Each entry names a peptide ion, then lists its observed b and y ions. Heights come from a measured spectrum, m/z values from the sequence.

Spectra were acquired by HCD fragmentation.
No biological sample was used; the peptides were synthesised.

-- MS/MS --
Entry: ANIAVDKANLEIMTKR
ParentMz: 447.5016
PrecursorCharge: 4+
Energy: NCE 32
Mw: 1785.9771
175.119 ... 399 [y1]
186.087 ... 999 [b2]
202.634 ... 24 [y3++]
268.155 ... 110 [y4++]
299.171 ... 164 [b3]
303.214 ... 97 [y2]
324.697 ... 257 [y5++]
359.202 ... 17 [y9+++]
370.208 ... 34 [b4]
389.218 ... 40 [y6++]
401.901 ... 61 [y10+++]
404.262 ... 455 [y3]
440.243 ... 160 [y11+++]
445.760 ... 59 [y7++]
473.266 ... 336 [y12+++]
496.945 ... 390 [y13+++]
502.781 ... 75 [y8++]
534.640 ... 52 [y14+++]
535.302 ... 912 [y4]
538.296 ... 248 [b15+++]
538.300 ... 248 [y9++]
602.348 ... 353 [y10++]
648.386 ... 648 [y5]
659.861 ... 671 [y11++]
709.395 ... 318 [y12++]
712.399 ... 136 [b7]
744.914 ... 401 [y13++]
777.429 ... 296 [y6]
890.513 ... 94 [y7]
1004.556 ... 129 [y8]
1075.593 ... 124 [y9]

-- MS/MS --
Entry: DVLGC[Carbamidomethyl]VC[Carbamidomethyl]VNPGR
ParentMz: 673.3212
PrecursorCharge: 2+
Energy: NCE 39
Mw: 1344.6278
175.119 ... 515 [y1]
215.103 ... 694 [b2]
232.140 ... 60 [y2]
328.187 ... 83 [b3]
329.193 ... 664 [y3]
385.208 ... 61 [b4]
443.236 ... 434 [y4]
542.305 ... 314 [y5]
545.239 ... 16 [b5]
702.335 ... 999 [y6]
801.404 ... 547 [y7]
961.434 ... 270 [y8]
1018.456 ... 925 [y9]
1131.540 ... 238 [y10]

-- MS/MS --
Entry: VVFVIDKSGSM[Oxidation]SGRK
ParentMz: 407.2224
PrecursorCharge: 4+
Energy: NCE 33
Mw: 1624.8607
147.113 ... 196 [y1]
199.144 ... 334 [b2]
297.655 ... 16 [y5++]
303.214 ... 22 [y2]
341.171 ... 28 [y6++]
346.213 ... 91 [b3]
360.235 ... 104 [y3]
369.682 ... 42 [y7++]
394.536 ... 39 [y11+++]
413.198 ... 282 [y8++]
427.559 ... 31 [y12+++]
447.267 ... 243 [y4]
477.245 ... 687 [y9++]
534.759 ... 772 [y10++]
591.301 ... 999 [y11++]
594.303 ... 56 [y5]
640.835 ... 363 [y12++]
681.335 ... 52 [y6]
714.369 ... 69 [y13++]
738.356 ... 290 [y7]
825.388 ... 586 [y8]
953.483 ... 83 [y9]
1068.510 ... 120 [y10]
1181.594 ... 18 [y11]

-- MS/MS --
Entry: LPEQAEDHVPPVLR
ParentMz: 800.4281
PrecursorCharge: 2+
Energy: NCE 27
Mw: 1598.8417
175.119 ... 100 [y1]
211.144 ... 28 [b2]
288.203 ... 41 [y2]
340.187 ... 27 [b3]
468.245 ... 35 [b4]
484.324 ... 63 [y4]
531.291 ... 10 [y9++]
539.282 ... 41 [b5]
566.809 ... 21 [y10++]
581.377 ... 999 [y5]
630.838 ... 115 [y11++]
668.325 ... 49 [b6]
680.445 ... 132 [y6]
695.360 ... 154 [y12++]
743.886 ... 554 [y13++]
783.352 ... 91 [b7]
817.504 ... 196 [y7]
920.411 ... 140 [b8]
932.531 ... 120 [y8]
1019.479 ... 497 [b9]
1061.574 ... 121 [y9]
1116.532 ... 11 [b10]
1132.611 ... 120 [y10]
1260.670 ... 55 [y11]
1312.653 ... 20 [b12]
1389.712 ... 79 [y12]
1425.737 ... 34 [b13]
1486.765 ... 9 [y13]

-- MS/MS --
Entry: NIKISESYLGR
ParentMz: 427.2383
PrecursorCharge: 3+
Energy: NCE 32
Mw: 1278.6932
173.116 ... 51 [y3++]
175.119 ... 235 [y1]
228.134 ... 94 [b2]
232.140 ... 588 [y2]
254.648 ... 35 [y4++]
345.224 ... 999 [y3]
356.229 ... 16 [b3]
469.313 ... 52 [b4]
508.288 ... 425 [y4]
526.790 ... 51 [y9++]
556.345 ... 37 [b5]
595.320 ... 424 [y5]
685.388 ... 16 [b6]
724.362 ... 48 [y6]
772.420 ... 30 [b7]
811.394 ... 216 [y7]
924.479 ... 92 [y8]

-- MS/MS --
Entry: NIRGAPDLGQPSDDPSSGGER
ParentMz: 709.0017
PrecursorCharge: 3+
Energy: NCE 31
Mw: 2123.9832
175.119 ... 50 [y1]
228.134 ... 15 [b2]
304.162 ... 8 [y2]
305.177 ... 13 [b6++]
345.164 ... 60 [y7++]
361.183 ... 8 [y3]
362.690 ... 46 [b7++]
384.235 ... 34 [b3]
402.678 ... 7 [y8++]
418.204 ... 40 [y4]
419.233 ... 85 [b8++]
441.257 ... 8 [b4]
447.743 ... 75 [b9++]
505.237 ... 45 [y5]
511.773 ... 25 [b10++]
512.294 ... 169 [b5]
552.234 ... 446 [y11++]
560.299 ... 11 [b11++]
592.269 ... 62 [y6]
689.321 ... 999 [y7]
724.374 ... 688 [b7]
804.348 ... 144 [y8]
837.458 ... 170 [b8]
894.479 ... 267 [b9]
919.375 ... 129 [y9]
1006.407 ... 203 [y10]
1022.538 ... 490 [b10]
1103.460 ... 692 [y11]
1288.540 ... 10 [y13]
1436.676 ... 12 [b14]

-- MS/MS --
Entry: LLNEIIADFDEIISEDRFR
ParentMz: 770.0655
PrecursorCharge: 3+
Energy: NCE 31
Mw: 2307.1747
175.119 ... 138 [y1]
227.175 ... 306 [b2]
239.648 ... 17 [y3++]
322.187 ... 39 [y2]
341.218 ... 138 [b3]
405.199 ... 8 [y6++]
461.741 ... 11 [y7++]
470.261 ... 221 [b4]
478.288 ... 161 [y3]
518.283 ... 49 [y8++]
582.804 ... 274 [y9++]
593.315 ... 38 [y4]
640.318 ... 39 [y10++]
713.852 ... 409 [y11++]
722.358 ... 7 [y5]
771.365 ... 163 [y12++]
806.884 ... 523 [y13++]
809.390 ... 24 [y6]
863.426 ... 999 [y14++]
919.968 ... 420 [y15++]
922.474 ... 19 [y7]
984.489 ... 184 [y16++]
1035.558 ... 13 [y8]
1041.510 ... 477 [y17++]
1098.053 ... 43 [y18++]
1164.601 ... 21 [y9]
1612.760 ... 9 [y13]